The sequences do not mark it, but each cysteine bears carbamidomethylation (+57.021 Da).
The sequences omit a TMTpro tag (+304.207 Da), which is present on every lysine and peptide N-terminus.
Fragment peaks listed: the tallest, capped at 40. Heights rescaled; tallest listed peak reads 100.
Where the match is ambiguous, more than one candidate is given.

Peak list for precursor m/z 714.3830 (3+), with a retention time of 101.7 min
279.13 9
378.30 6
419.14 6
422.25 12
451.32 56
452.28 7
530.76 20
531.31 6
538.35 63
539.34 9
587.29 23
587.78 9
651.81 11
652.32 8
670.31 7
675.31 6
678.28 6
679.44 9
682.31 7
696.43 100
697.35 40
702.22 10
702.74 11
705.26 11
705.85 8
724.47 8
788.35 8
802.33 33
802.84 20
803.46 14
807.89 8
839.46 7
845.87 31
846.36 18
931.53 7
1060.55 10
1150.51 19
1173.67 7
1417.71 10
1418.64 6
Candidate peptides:
- EQLQQEIEDWSK [0.99]
Modifications: only the fixed ones
Formula: C82[13C]14H151N19[15N]4O31
Matched intensity: 48%
Bonds covered: 9 of 11
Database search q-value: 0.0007
From protein: Transport and Golgi organization protein 1 homolog (MIA3, Q5JRA6)
Position in protein: 1361-1372
Species: Homo sapiens
Order taken from the database: E1-L3
Peak annotations: 451.32 y1+; 452.28 y1+ isotope; 530.76 b6++; 538.35 y2+; 539.34 y2+ isotope; 587.29 b7++; 651.81 b8++; 670.31 y8++; 675.31 b3+; 724.47 y3+; 802.33 b10++; 839.46 y4+; 845.87 b11++; 931.53 b5+; 1060.55 b6+; 1173.67 b7+; 1417.71 b9+; 1418.64 b9+ isotope

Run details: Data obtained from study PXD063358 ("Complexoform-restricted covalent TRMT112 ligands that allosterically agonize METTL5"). The sample comes from Homo sapiens. Protease for the digest: trypsin. Fragmentation type: CID. Fragment tolerance: 0.5 m/z.